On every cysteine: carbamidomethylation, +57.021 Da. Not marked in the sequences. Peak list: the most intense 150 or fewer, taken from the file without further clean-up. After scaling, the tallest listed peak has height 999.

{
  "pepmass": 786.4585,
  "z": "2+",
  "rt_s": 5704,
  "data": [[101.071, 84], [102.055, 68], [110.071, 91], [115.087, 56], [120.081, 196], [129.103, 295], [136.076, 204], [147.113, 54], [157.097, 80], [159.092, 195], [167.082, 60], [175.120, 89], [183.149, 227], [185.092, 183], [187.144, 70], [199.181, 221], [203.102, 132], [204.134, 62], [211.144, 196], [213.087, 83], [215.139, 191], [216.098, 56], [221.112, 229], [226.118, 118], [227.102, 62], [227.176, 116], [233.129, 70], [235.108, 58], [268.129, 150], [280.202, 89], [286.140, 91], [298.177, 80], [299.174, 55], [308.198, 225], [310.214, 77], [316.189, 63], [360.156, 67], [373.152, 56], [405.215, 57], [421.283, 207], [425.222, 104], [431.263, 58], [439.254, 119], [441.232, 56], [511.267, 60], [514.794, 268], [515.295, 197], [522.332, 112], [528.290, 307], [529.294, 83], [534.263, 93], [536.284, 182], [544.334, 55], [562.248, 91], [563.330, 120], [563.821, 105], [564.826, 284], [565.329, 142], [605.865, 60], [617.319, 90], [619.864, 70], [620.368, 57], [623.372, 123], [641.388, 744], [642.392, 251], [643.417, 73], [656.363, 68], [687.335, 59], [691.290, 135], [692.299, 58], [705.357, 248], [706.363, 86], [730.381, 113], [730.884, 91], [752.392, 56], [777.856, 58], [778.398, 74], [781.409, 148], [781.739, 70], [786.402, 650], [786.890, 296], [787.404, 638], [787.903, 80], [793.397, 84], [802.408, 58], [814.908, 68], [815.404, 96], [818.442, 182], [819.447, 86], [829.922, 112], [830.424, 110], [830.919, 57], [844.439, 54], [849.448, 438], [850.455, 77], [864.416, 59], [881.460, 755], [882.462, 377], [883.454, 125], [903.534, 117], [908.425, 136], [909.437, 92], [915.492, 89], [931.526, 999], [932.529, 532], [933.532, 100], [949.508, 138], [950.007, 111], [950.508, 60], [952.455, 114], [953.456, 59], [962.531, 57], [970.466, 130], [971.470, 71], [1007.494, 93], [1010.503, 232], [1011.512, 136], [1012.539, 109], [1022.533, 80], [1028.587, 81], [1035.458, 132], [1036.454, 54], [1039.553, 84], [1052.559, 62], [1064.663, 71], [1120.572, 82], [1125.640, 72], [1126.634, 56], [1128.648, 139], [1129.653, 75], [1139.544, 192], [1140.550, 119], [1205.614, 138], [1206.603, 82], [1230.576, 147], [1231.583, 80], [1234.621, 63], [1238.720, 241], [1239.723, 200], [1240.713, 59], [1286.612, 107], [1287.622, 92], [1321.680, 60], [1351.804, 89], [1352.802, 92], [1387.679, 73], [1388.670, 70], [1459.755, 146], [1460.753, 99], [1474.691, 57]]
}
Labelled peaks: 221.112: y2, 544.334: y5, 641.388: y6, 227.176: b2, 818.442: b8, 931.526: b9, 1028.587: b10, 514.794: b10²⁺, 1125.640: b11, 1238.720: b12, 619.864: b12²⁺, 1351.804: b13, 102.055: y1-H2O, 203.102: y2-H2O, 316.189: y3-H2O, 623.372: y6-H2O, 199.181: a2, 903.534: a9, 308.198: LPP internal, 421.283: LPPI internal, 522.332: PPILT internal, 136.076: imm. Y, 515.295: b10²⁺ iso1, 620.368: b12²⁺ iso1, 642.392: y6 iso1, 819.447: b8 iso1, 932.529: b9 iso1, 933.532: b9 iso2, 1126.634: b11 iso1, 1239.723: b12 iso1, 1352.802: b13 iso1
Assignment: ILGGKADYLPPILTT
Conf.: confident
Could also be: none
Formula: C74H122N16O21 | Mass error: +3.4 ppm | Bonds covered: 7 of 14 | Residues whose order the peaks leave open: G3-Y8

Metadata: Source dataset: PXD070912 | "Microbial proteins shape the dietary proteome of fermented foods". Metaproteomic survey of 17 fermented foods, each analysed in triplicate, to measure how much microbial protein contributes to the food proteome. This subset holds three tempeh runs. Sample conditions: material: tempeh; extract: SDS lysate, S-Trap tryptic peptides. Digestion enzyme: trypsin. The instrument in this experiment was Orbitrap Exploris 480; ions were fragmented by HCD.